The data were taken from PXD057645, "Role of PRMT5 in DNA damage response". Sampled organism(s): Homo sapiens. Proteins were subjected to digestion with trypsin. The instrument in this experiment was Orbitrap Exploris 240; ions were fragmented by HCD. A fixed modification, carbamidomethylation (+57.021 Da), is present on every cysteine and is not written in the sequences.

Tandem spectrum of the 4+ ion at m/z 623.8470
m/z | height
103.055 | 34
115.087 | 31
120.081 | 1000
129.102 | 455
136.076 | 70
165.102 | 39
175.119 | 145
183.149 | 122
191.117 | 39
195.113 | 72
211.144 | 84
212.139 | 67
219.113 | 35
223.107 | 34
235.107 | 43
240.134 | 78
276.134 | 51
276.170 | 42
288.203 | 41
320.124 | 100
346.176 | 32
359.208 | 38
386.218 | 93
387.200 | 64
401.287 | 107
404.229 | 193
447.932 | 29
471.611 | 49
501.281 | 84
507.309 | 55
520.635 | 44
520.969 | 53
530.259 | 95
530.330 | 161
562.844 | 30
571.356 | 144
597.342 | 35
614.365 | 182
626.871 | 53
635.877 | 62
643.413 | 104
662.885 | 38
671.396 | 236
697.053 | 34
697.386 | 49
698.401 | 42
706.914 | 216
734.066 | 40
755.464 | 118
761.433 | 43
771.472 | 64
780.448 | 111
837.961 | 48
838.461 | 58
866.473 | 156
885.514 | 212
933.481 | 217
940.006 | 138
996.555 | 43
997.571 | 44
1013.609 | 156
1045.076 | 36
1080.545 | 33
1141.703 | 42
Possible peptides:
* KFQPLFGDFAAEKKNQLELLR 99%
Modified residues: none
Chemical formula: C116H182N30O31
Explained intensity: 81%
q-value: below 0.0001
Species: Homo sapiens
Order taken from the database: K1-F2
Peak labels:
120.081 → immonium F
671.396 → y(11)^2
933.481 → b(8)
706.914 → y(12)^2
885.514 → y(7)
404.229 → b(3)
614.365 → b(5)
530.330 → y(4)
1013.609 → y(8)
866.473 → y(15)^2
175.119 → y(1)
571.356 → y(9)^2
940.006 → y(16)^2
183.149 → int(PL-CO)
780.448 → y(13)^2
401.287 → y(3)
643.413 → y(5)
320.124 → int(FGD)
530.259 → int(PLFGD)
386.218 → b(3)-H2O
501.281 → b(4)
211.144 → int(PL)
387.200 → b(3)-NH3
771.472 → y(6)
635.877 → y(10)^2
838.461 → y(14)^2 13C
507.309 → y(8)^2
626.871 → y(10)-H2O^2
520.969 → y(13)^3 13C
276.134 → int(FQ)
471.611 → y(12)^3
697.386 → y(18)^3 13C
837.961 → y(14)^2
520.635 → y(13)^3
996.555 → y(17)^2
761.433 → b(6)
1141.703 → y(9)
698.401 → y(12)-NH3^2
276.170 → b(2)
288.203 → y(2)
191.117 → int(FA-CO)
662.885 → y(11)-NH3^2
1045.076 → y(18)^2
219.113 → int(FA)
597.342 → b(5)-NH3
697.053 → y(18)^3
1080.545 → b(9)
562.844 → y(9)-NH3^2
447.932 → y(11)^3